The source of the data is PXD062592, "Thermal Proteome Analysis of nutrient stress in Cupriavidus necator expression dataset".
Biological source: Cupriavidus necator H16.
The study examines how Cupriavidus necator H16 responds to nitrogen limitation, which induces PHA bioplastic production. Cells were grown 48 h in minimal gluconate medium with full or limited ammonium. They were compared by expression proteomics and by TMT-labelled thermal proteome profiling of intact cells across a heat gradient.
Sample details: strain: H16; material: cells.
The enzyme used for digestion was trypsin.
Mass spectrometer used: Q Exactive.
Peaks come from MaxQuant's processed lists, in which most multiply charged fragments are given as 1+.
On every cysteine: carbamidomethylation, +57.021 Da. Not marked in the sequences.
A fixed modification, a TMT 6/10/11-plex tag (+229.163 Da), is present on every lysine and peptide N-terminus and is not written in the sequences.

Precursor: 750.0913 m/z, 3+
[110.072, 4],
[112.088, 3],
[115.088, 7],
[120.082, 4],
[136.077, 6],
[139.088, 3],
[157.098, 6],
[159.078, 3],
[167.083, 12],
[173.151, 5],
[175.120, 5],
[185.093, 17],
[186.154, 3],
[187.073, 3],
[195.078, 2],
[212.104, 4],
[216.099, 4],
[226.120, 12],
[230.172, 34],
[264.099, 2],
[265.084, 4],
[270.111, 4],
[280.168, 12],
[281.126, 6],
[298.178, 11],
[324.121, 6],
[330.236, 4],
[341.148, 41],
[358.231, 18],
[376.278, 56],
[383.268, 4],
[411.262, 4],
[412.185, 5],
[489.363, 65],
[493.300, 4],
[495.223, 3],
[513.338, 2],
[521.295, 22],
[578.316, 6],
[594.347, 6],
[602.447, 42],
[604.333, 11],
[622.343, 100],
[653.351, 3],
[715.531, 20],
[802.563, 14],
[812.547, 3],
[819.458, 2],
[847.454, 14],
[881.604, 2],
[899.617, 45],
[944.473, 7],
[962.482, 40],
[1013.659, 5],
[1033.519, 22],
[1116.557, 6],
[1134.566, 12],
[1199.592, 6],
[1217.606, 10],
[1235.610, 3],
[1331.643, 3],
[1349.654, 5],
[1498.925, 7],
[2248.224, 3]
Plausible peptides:
1. QYTPQDATTNPSLILK (99%)
Chemical formula: C95[13C]8H168N22[15N]2O31; Share of listed intensity explained: 88%; Cleavages seen: 14 of 15; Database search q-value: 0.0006; Protein: Transaldolase (tal, Q0K979); Taxon: Cupriavidus necator; Precursor neutral mass: 2247.252 Da
Labelled peaks:
[110.072, 4] ?,
[112.088, 3] ?,
[115.088, 7] ?,
[120.082, 4] ?,
[136.077, 6] immonium Y,
[139.088, 3] ?,
[157.098, 6] internal PS-CO,
[159.078, 3] internal DA-CO,
[167.083, 12] internal PS-H2O,
[173.151, 5] ?,
[175.120, 5] ?,
[185.093, 17] internal PS,
[186.154, 3] ?,
[187.073, 3] internal DA,
[195.078, 2] ?,
[212.104, 4] internal NP,
[216.099, 4] internal TN,
[226.120, 12] internal PQ,
[230.172, 34] tag ion,
[264.099, 2] ?,
[265.084, 4] ?,
[270.111, 4] ?,
[280.168, 12] internal PSL-H2O,
[281.126, 6] ?,
[298.178, 11] internal PSL,
[324.121, 6] ?,
[330.236, 4] a1,
[341.148, 41] internal PQD,
[358.231, 18] b1,
[376.278, 56] y1,
[383.268, 4] ?,
[411.262, 4] internal PSLI,
[412.185, 5] internal PQDA,
[489.363, 65] y2,
[493.300, 4] a2,
[495.223, 3] ?,
[513.338, 2] ?,
[521.295, 22] b2,
[578.316, 6] ?,
[594.347, 6] a3,
[602.447, 42] y3,
[604.333, 11] b3-H2O,
[622.343, 100] b3,
[653.351, 3] ?,
[715.531, 20] y4,
[802.563, 14] y5,
[812.547, 3] ?,
[819.458, 2] a5,
[847.454, 14] b5,
[881.604, 2] y6-H2O,
[899.617, 45] y6,
[944.473, 7] b6-H2O,
[962.482, 40] b6,
[1013.659, 5] y7,
[1033.519, 22] b7,
[1116.557, 6] b8-H2O,
[1134.566, 12] b8,
[1199.592, 6] ?,
[1217.606, 10] b9-H2O,
[1235.610, 3] b9,
[1331.643, 3] b10-H2O,
[1349.654, 5] b10,
[1498.925, 7] ?,
[2248.224, 3] ?